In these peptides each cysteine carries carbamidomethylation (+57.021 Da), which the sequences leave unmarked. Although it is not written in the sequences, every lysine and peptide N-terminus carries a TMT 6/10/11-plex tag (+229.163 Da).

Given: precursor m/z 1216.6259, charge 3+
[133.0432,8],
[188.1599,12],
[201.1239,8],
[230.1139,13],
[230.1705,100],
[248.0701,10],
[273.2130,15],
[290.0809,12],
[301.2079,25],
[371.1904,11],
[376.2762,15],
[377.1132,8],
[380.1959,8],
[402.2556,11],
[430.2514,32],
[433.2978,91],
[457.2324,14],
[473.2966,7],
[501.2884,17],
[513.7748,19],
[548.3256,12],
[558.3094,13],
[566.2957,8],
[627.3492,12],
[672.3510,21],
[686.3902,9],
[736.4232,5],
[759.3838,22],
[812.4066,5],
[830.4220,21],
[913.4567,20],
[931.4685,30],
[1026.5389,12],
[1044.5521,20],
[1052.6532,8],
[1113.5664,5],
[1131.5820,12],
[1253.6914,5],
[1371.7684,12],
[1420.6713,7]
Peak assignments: 376.2762 [y1] | 433.2978 [y2] | 548.3256 [y3] | 1052.6532 [y5] | 1371.7684 [y7] | 686.3902 [y7++] | 301.2079 [b1] | 430.2514 [b2] | 501.2884 [b3] | 558.3094 [b4] | 672.3510 [b5] | 759.3838 [b6] | 830.4220 [b7] | 931.4685 [b8] | 1044.5521 [b9] | 1131.5820 [b10] | 1420.6713 [b12] | 1253.6914 [y6-NH3] | 627.3492 [y6-NH3++] | 812.4066 [b7-H2O] | 913.4567 [b8-H2O] | 1026.5389 [b9-H2O] | 1113.5664 [b10-H2O] | 273.2130 [a1] | 402.2556 [a2] | 473.2966 [a3] | 201.1239 [internal LS] | 230.1139 [internal TQ] | 248.0701 [internal SC] | 290.0809 [internal CE] | 377.1132 [internal SCE] | 133.0432 [imm C(cam)] | 230.1705 [intact tag]
Rank 1: AEAGNSATLSCEVTQAQTEVTW(+31.99)FKDGK 90%
Modifications: dioxidation on W22
Chemical formula: C148[13C]12H254N37[15N]3O54S
Intensity explained: 89%
Cleavages seen: 16 of 26
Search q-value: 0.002
From protein: Obscurin (Obscn, A2AAJ9)
Order not fixed by the main ion series: C11-E12, V13-V20, T21-W22, F23-K24

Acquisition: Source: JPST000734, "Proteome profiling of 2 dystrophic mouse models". Taxonomy: Mus musculus. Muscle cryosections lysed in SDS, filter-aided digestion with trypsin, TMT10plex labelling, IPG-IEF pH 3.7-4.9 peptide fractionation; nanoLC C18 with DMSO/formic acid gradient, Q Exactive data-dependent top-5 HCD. Conditions of this sample: strain: C57BL/6 background; material: tibialis anterior muscle; health: mixed: healthy and Duchenne muscular dystrophy models; time: 16 weeks of age; multiplexed genotypes: wild type, mdx, mdx52 (3 mice each); fraction: IEF fraction 40. Digestion enzyme: trypsin. Fragmentation was carried out by HCD, with Q Exactive as the instrument.